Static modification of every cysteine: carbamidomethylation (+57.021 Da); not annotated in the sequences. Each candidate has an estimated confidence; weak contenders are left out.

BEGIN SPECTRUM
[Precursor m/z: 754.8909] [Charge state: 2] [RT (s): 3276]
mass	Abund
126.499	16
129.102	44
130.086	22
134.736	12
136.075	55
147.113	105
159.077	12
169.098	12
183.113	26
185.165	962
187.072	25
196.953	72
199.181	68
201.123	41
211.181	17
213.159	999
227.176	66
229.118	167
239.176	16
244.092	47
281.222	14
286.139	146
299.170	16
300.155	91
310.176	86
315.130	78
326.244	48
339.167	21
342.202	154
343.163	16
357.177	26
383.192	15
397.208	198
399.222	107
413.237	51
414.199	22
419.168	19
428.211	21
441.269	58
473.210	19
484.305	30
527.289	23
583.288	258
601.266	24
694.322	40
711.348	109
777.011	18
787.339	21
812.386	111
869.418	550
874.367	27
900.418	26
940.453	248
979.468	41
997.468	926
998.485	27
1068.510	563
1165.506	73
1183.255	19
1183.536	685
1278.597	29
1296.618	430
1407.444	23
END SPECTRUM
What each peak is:
m/z 147.11: y1 +K
m/z 310.18: y2 +Y
m/z 397.21: y3 +S
m/z 583.29: y4 +W
m/z 711.35: y5 +Q
m/z 812.39: y6 +T
m/z 869.42: y7 +G
m/z 940.45: y8 +A
m/z 997.47: y9 +G
m/z 1068.51: y10 +A
m/z 1183.54: y11 +D
m/z 1296.62: y12 +L
m/z 213.16: b2 +VL
m/z 326.24: b3 +L
m/z 441.27: b4 +D
m/z 129.10: y1-H2O
m/z 130.09: y1-NH3
m/z 694.32: y5-NH3
m/z 979.47: y9-H2O
m/z 1278.60: y12-H2O
m/z 185.17: a2
m/z 159.08: GT internal
m/z 187.07: DA internal
m/z 199.18: LL-CO internal
m/z 201.12: LD-CO internal
m/z 227.18: LL internal
m/z 229.12: LD internal
m/z 244.09: DAG internal
m/z 300.16: LDA internal
m/z 315.13: DAGA internal
m/z 342.20: LLD internal
m/z 357.18: LDAG internal
m/z 413.24: LLDA internal
m/z 136.08: Y immonium
Peptide matches:
1) VLLDAGAGTQWSYK (99%)
Modified residues: none
Formula: C69H105N17O21
Mass error: +0.1 ppm
Explained intensity: 89%
From protein: Uncharacterized protein (SMACR_03939, A0A8S9A350)
Species: Sordaria macrospora
Peptide ends: one end was not made by the enzyme
Order not fixed by the main ion series: V1-L2

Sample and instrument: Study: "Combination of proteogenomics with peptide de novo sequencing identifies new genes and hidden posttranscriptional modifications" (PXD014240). Taxonomy: Sordaria macrospora. Experimental condition: strain: R19027 (wild type); genotype: wild type; genome: PRJNA391581; material: mycelium; time: 7 days; medium: BMM liquid medium; method: trypsin digestion, pH 8. The peptides result from digestion with trypsin.